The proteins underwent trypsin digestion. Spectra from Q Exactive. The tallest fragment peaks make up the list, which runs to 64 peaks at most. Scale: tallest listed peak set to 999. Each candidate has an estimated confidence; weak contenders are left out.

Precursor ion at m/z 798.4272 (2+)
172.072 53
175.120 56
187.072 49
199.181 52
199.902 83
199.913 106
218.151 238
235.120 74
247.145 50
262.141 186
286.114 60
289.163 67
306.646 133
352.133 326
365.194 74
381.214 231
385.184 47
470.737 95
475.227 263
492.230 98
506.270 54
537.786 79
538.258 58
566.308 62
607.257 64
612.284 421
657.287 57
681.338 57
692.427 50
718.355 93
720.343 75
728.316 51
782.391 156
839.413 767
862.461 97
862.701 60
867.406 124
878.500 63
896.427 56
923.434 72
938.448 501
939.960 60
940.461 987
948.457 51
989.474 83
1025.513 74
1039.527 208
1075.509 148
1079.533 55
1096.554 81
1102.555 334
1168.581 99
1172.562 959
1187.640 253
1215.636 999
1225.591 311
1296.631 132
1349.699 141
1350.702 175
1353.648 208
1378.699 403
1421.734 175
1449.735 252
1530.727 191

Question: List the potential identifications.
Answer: VFEGERPSSLLYAK, probability 99%

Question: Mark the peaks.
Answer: 218.15 -> y2, 381.21 -> y3, 878.50 -> y8, 1349.70 -> y12, 247.15 -> b2, 718.36 -> b6, 989.47 -> b9, 1102.56 -> b10, 1215.64 -> b11, 1378.70 -> b12, 1449.74 -> b13, 681.34 -> b12-NH3 2+, 1187.64 -> a11, 1350.70 -> a12
Apparently also in the isolation window: NGNVINHLYAAGEVTGGIHGENR (3+), giving 172.07 -> b2, 175.12 -> y1, 286.11 -> b3, 289.16 -> y2, 385.18 -> b4, 475.23 -> y4, 612.28 -> y5, 782.39 -> y7, 839.41 -> y8, 862.46 -> b8, 940.46 -> y9, 1025.51 -> b9, 1039.53 -> y10, 1096.55 -> b10, 1168.58 -> y11, 1225.59 -> y12, 1296.63 -> y13, 1353.65 -> b13, 1530.73 -> y15